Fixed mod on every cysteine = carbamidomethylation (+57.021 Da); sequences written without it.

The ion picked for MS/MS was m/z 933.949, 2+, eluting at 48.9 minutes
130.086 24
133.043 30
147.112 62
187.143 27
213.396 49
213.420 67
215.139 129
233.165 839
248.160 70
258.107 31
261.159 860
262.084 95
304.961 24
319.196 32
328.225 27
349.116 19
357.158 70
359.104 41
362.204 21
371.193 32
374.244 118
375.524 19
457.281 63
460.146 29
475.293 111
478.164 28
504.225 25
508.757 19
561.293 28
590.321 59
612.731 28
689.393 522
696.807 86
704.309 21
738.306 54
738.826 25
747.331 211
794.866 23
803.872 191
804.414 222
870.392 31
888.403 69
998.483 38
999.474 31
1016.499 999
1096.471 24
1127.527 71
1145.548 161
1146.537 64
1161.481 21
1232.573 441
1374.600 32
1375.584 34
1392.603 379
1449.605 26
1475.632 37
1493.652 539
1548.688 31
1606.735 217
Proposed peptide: FIITCSEPDDVRDATK (confident)
Mods: only the fixed ones
Intensity explained: 90%
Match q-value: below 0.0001
Observed mass: 1865.883 Da
Peak labels:
y1-NH3	130.086
imm. C(cam)	133.043
y1	147.112
int. IT-CO	187.143
int. IT	215.139
a2	233.165
y2	248.160
b2	261.159
int. TC	262.084
y3	319.196
int. IIT	328.225
int. TCS	349.116
b3	374.244
b4-H2O	457.281
b4	475.293
y9++	508.757
y5	590.321
y6	689.393
y12++	696.807
y13-NH3++	738.826
y13++	747.331
y14-H2O++	794.866
y14++	803.872
y7	804.414
y9-H2O	998.483
y9-NH3	999.474
y9	1016.499
y10-H2O	1127.527
y10	1145.548
y11	1232.573
y12-H2O	1374.600
y12-NH3	1375.584
y12	1392.603
y13-H2O	1475.632
y13	1493.652
b13	1548.688
y14	1606.735

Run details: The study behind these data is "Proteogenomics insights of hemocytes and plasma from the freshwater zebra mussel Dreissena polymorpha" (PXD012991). Source organism: Dreissena polymorpha. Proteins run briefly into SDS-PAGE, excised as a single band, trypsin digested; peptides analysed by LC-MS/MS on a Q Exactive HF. Cleavage enzyme: trypsin.